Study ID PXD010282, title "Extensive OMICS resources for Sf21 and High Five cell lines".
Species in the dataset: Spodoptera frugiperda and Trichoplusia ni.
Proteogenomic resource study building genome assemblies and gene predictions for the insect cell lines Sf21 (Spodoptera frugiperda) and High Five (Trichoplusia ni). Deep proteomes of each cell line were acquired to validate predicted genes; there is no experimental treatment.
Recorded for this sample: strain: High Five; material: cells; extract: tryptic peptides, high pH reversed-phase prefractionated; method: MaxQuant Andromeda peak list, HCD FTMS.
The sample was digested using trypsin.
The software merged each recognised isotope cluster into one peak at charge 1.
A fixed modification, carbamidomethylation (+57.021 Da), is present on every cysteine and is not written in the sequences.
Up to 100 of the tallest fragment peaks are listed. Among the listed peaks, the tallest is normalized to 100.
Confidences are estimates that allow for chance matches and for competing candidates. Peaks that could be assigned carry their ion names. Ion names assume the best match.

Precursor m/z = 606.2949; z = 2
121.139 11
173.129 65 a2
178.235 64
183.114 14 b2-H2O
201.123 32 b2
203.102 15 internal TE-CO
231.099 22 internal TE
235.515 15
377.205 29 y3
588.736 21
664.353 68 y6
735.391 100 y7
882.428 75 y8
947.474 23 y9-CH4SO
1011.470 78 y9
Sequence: VTEM[+15.9949]ASTVTEK
Confidence: 99%
Mods: oxidation on M4; Elemental formula: C49H86N12O21S; Monoisotopic mass: 1210.5751 Da; Precursor mass error: +0.1 ppm; Share of listed intensity explained: 82%; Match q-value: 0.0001; Neutral mass: 1210.575 Da; Order not shown by the fragments: V1-T2, S6-V8, T9-K11